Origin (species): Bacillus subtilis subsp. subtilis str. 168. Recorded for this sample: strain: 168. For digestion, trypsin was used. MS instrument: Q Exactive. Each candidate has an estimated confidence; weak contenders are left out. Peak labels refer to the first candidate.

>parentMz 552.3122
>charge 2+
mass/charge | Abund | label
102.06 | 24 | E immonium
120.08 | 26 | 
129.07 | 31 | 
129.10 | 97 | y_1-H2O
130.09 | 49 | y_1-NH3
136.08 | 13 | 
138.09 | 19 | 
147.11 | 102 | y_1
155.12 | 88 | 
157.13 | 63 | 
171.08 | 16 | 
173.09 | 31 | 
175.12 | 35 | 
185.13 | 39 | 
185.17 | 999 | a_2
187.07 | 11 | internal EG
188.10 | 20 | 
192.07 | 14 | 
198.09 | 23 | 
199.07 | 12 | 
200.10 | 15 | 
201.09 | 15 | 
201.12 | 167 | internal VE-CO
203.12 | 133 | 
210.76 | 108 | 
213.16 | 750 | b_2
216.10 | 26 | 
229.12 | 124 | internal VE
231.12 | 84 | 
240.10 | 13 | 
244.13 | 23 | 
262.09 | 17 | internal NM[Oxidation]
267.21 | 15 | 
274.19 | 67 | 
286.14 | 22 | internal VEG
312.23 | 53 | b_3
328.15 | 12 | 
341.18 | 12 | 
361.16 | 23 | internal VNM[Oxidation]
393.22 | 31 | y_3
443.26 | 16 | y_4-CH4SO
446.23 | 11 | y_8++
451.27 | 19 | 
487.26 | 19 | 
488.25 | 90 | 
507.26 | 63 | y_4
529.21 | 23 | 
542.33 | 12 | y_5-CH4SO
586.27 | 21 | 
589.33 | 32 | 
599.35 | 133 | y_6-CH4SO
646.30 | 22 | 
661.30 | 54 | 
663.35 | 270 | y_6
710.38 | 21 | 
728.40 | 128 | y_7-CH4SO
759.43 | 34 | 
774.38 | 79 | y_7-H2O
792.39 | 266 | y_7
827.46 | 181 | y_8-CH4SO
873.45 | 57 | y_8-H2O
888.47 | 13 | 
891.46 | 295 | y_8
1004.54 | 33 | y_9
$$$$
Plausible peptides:
* VLVEGVNM[Oxidation]VK, near certain
Error: +3.8 ppm; Backbone bonds with an ion: 7 of 9; Protein: Large ribosomal subunit protein uL24 (rplX, P0CI78); Protein positions: 33-42; Taxon: Bacillus subtilis; Measured neutral mass: 1102.610 Da; Order taken from the database: G5-V6, M8-V9